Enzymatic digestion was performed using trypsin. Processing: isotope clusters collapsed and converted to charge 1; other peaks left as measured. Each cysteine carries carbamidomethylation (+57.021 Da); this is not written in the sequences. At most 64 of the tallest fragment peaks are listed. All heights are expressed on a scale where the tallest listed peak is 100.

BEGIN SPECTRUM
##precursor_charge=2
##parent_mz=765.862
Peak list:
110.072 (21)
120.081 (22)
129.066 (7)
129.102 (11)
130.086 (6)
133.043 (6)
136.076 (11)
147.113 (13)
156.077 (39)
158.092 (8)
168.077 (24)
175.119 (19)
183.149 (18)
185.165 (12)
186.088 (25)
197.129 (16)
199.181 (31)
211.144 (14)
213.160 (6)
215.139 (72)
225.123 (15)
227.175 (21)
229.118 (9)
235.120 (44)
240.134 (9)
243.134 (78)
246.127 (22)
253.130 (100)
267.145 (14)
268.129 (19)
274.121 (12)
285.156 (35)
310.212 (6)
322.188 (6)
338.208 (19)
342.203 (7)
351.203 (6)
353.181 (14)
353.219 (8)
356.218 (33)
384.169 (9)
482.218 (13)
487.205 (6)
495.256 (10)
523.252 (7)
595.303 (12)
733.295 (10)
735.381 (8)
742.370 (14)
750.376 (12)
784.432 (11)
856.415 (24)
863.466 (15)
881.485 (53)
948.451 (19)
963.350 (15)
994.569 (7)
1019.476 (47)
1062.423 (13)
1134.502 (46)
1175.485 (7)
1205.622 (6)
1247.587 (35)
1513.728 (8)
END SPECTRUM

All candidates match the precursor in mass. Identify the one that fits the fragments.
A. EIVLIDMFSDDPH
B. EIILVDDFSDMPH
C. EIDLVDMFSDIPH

Result: B, EIILVDDFSDMPH. Matched b and y ion counts: 5 for A, 8 for B and 3 for C.

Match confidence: secure, 99%
Ion assignments:
mz,ion
253.130,y_2
243.134,b_2
215.139,a_2
235.120,y_2-H2O
156.077,y_1
356.218,b_3
120.081,F immonium
110.072,H immonium
338.208,b_3-H2O
963.350,y_8
225.123,b_2-H2O
1062.423,y_9
733.295,y_6
384.169,y_3